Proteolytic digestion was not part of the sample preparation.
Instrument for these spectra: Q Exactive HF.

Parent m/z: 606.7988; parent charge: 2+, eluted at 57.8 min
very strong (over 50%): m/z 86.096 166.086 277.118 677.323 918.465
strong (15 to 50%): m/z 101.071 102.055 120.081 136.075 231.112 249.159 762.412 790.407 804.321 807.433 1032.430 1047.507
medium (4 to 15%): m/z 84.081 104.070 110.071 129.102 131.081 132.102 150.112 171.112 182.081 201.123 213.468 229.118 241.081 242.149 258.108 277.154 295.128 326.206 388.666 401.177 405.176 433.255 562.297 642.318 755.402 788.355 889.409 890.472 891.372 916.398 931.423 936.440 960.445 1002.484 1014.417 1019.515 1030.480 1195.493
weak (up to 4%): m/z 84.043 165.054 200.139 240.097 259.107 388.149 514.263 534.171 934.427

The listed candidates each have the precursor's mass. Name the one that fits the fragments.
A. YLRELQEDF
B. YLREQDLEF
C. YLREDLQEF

Chosen: C (YLREDLQEF). Matched ions (b and y): 6 for A, 8 for B and 10 for C.

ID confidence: 0.99
Matched peaks: immonium E-H2O = 84.04; immonium L/I = 86.10; immonium Q = 101.07; immonium E = 102.06; immonium F = 120.08; immonium Y = 136.08; y1 = 166.09; DL-CO internal = 201.12; DL internal = 229.12; QE-H2O internal = 240.10; LQ internal = 242.15; a2 = 249.16; QE internal = 258.11; y2-H2O = 277.12; b2 = 277.15; y2 = 295.13; RED internal = 401.18; y3-H2O = 405.18; b3 = 433.26; LRED internal = 514.26; b4 = 562.30; b5 = 677.32; a6 = 762.41; b6 = 790.41; a7 = 890.47; b7 = 918.47; y7 = 936.44; a8 = 1019.52; b8-NH3 = 1030.48; b8 = 1047.51